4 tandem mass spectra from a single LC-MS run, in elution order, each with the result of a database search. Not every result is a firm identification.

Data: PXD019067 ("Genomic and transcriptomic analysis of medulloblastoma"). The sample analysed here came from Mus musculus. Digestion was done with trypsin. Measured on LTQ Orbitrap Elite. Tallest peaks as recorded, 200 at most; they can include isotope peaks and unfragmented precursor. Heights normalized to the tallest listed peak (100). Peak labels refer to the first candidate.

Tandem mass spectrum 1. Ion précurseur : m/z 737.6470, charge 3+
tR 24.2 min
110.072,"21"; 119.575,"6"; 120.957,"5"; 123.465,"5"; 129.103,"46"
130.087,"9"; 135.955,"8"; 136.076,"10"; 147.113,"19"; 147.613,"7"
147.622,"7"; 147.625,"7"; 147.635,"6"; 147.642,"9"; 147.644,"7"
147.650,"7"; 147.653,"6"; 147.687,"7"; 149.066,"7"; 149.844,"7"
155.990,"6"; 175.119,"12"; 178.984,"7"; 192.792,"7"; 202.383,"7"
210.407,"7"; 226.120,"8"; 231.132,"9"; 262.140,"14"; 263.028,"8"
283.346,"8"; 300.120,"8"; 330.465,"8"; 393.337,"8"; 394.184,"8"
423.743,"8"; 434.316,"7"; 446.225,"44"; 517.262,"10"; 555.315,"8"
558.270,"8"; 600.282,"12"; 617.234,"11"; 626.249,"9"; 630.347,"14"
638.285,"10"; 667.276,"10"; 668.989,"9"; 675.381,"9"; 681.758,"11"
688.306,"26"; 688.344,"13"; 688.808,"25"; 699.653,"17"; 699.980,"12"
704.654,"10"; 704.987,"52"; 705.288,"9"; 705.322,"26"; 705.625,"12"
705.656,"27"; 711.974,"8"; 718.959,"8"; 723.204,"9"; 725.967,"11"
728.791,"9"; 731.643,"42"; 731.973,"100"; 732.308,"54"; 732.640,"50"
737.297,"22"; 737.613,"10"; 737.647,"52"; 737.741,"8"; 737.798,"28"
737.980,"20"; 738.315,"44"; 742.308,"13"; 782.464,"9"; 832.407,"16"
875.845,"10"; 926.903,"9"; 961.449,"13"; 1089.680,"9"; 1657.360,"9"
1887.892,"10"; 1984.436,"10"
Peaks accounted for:
  110.072 Imm-H
  129.103 y1-18
  130.087 y1-17
  147.113 y1
  262.140 y2
  300.120 int(PSD)
  446.225 y4
  517.262 y5
  558.270 b5
  600.282 y11^2+
  617.234 b11-17^2+
  630.347 y6
  681.758 b12-17^2+
  704.987 parent-98^3+
  705.322 parent-98^3+ isotope
  705.656 parent-98^3+ 2nd isotope
  731.643 parent-18^3+
  731.973 parent-17^3+
  732.308 parent-17^3+ isotope
  732.640 parent-17^3+ 2nd isotope
  737.647 parent^3+
  737.980 parent^3+ isotope
  738.315 parent^3+ 2nd isotope
  742.308 b14-98^2+
  832.407 y8
  961.449 y9
First choice: QRGSET[Phospho]GSETHESDLAPSDK (0.35); else QRGSETGS[Phospho]ETHESDLAPSDK (0.30); else QRGS[Phospho]ETGSETHESDLAPSDK (0.15)
The site of the modification is ambiguous.
Taxon: Mus musculus

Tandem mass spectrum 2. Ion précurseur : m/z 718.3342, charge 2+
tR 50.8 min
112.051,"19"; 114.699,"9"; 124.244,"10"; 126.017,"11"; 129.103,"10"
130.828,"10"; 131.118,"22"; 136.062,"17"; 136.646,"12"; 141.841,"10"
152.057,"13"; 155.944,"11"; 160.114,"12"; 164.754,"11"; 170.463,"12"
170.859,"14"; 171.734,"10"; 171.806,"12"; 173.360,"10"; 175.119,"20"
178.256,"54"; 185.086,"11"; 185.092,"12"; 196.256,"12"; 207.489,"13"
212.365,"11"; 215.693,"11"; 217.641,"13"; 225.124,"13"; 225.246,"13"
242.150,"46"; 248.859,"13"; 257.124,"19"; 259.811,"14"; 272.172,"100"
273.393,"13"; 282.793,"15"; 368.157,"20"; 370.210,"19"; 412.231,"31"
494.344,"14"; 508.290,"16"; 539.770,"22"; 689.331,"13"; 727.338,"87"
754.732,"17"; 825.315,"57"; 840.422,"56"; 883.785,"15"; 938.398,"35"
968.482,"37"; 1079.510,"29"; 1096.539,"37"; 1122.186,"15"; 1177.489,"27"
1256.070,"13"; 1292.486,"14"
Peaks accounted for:
  175.119 y1
  225.124 b2-17
  242.150 b2
  257.124 int(QQ)
  272.172 y2
  370.210 b3
  412.231 y4-98
  727.338 y7-98
  825.315 y7
  840.422 y8-98
  938.398 y8
  968.482 y9-98
  1096.539 y10-98
  1177.489 y10-17
First choice: IQQQLGEEAS[Phospho]PR (0.99)
Chemical formula: C56H95N18O24P
Calculated mass: 1434.6504 Da
Bonds covered: 6 of 11
Taxon: Mus musculus

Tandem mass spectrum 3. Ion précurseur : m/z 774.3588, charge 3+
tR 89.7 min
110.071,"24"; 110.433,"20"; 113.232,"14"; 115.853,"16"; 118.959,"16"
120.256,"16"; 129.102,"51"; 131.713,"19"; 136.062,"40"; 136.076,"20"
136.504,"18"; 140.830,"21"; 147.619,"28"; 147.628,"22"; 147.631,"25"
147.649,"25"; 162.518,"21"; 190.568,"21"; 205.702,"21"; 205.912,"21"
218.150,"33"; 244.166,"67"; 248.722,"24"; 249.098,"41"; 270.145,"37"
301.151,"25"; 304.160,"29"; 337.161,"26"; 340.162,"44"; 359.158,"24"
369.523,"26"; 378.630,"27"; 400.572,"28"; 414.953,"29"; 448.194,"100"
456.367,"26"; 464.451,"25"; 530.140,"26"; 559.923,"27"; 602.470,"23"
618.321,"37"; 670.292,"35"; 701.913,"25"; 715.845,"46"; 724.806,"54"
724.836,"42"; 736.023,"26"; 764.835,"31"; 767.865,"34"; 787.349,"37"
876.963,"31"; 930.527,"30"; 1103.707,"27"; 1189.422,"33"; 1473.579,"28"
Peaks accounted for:
  110.071 Imm-H
  129.102 y1-18
  218.150 y2
  249.098 b2
  448.194 b4
  767.865 y13^2+
  787.349 b7
  930.527 y8
First choice: [Gln->pyro-Glu]-QHAQPNQPDS[Phospho]PQETQIIQAK (0.90)
Chemical formula: C95H150N29O37P
Calculated mass: 2320.0485 Da
Bonds covered: 5 of 19
Taxon: Mus musculus

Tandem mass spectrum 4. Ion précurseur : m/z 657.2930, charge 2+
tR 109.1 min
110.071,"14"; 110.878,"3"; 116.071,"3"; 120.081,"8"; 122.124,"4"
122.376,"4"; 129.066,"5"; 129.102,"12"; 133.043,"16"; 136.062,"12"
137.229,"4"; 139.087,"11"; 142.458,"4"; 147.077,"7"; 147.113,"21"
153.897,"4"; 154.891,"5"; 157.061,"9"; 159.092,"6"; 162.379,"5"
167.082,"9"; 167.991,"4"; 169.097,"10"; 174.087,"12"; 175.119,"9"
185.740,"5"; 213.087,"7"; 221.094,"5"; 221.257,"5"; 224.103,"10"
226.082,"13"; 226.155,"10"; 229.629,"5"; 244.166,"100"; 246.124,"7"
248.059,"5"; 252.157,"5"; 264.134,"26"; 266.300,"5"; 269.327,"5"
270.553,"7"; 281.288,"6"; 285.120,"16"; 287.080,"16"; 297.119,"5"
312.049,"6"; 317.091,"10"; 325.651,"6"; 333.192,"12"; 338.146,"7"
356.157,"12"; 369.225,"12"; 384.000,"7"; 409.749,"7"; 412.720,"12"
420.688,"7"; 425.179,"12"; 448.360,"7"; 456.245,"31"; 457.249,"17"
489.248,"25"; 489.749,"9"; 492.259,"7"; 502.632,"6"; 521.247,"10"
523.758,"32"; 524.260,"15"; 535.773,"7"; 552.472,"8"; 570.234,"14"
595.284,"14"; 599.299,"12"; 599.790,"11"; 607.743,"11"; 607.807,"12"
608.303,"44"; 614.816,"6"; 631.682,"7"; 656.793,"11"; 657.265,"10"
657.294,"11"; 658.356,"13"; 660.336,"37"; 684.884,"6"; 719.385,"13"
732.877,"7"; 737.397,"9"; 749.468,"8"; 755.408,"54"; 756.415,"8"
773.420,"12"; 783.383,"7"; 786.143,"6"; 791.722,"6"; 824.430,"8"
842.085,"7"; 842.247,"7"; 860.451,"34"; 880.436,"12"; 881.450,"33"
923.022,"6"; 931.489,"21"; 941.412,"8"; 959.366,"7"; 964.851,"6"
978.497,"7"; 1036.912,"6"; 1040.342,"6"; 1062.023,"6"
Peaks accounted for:
  120.081 Imm-F
  129.102 y1-18
  147.113 y1
  157.061 b2-98
  226.155 y2-18
  244.166 y2
  285.120 b3-98
  356.157 b4-98
  456.245 y4
  457.249 y4 isotope
  608.303 parent-98^2+
  657.294 parent^2+
  660.336 y6
  755.408 y7-18
  756.415 y7-18 isotope
  773.420 y7
  860.451 y8
  931.489 y9
First choice: SS[Phospho]QASLGFPDPK (0.50); else S[Phospho]SQASLGFPDPK (0.45)
The site of the modification is ambiguous.
Taxon: Mus musculus